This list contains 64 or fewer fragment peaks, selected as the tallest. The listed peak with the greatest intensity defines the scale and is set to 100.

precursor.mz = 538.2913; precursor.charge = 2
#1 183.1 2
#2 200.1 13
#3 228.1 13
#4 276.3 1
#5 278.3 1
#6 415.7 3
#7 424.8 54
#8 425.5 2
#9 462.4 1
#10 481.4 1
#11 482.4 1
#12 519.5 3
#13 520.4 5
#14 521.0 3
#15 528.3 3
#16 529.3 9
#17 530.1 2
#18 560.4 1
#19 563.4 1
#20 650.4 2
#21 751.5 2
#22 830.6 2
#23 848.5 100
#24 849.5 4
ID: NLPTSTSVTR
Match confidence: 99%
Mods: none
Calculated mass: 1074.5669 Da
Error: +1.0 ppm
Matched intensity: 87%
Cleavages seen: 3 of 9
Organism: Magallana gigas
Neutral mass: 1074.568 Da
Peak annotations: 200.1 = a2, 228.1 = b2, 276.3 = y2, 415.7 = y8-H2O++, 424.8 = y8++, 462.4 = y4, 529.3 = parent-H2O++, 830.6 = y8-H2O, 848.5 = y8, 849.5 = y8 13C

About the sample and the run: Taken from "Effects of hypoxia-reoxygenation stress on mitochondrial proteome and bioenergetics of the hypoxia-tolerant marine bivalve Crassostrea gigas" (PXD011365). The sample was taken from Magallana gigas. Sample details: material: gill mitochondria. The protease here was trypsin. The peptide ions were fragmented by CID. Fragment tolerance: 0.5 m/z.